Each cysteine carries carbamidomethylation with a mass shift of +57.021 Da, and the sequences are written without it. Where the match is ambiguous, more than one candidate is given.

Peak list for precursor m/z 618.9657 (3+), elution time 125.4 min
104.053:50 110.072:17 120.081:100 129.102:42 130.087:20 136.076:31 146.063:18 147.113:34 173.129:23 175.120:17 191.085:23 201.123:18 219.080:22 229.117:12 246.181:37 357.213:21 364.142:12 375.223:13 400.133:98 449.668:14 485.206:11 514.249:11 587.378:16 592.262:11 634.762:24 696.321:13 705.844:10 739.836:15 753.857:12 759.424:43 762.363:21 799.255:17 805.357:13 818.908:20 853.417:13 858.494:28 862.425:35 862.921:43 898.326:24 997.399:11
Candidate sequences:
#1 MSINAEDVVVGDLVEVK, carrying a calcium ion in place of two protons (+37.947 Da) at an undetermined site, fairly confident, 90%
Protein: Sodium/potassium-transporting ATPase subunit alpha-1 (Atp1a1, Q8VDN2) | Residues: 178-194 | Taxon: Mus musculus | Precursor neutral mass: 1853.875 Da
Identified fragments:
104.053 50 M immonium
110.072 17 ?
120.081 100 ?
129.102 42 y1-H2O
130.087 20 y1-NH3
136.076 31 ?
146.063 18 ?
147.113 34 y1
173.129 23 int SI-CO
175.120 17 ?
191.085 23 a2
201.123 18 int SI
219.080 22 b2
229.117 12 int DL
246.181 37 y2
357.213 21 y3-H2O
364.142 12 ?
375.223 13 y3
400.133 98 ?
449.668 14 ?
485.206 11 ?
514.249 11 ?
587.378 16 y5
592.262 11 ?
634.762 24 ?
696.321 13 ?
705.844 10 ?
739.836 15 ?
753.857 12 y14-NH3(2+)
759.424 43 y7
762.363 21 y14(2+)
799.255 17 b7
805.357 13 ?
818.908 20 y15(2+)
853.417 13 y16-H2O(2+)
858.494 28 y8
862.425 35 y16(2+)
862.921 43 y16(2+) isotope
898.326 24 b8
997.399 11 b9

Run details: Source organism: Mus musculus. The sample: genotype: wild type; material: intestine; extract: integral membrane fraction (carbonate-extracted); time: adult. The peptides result from digestion with trypsin.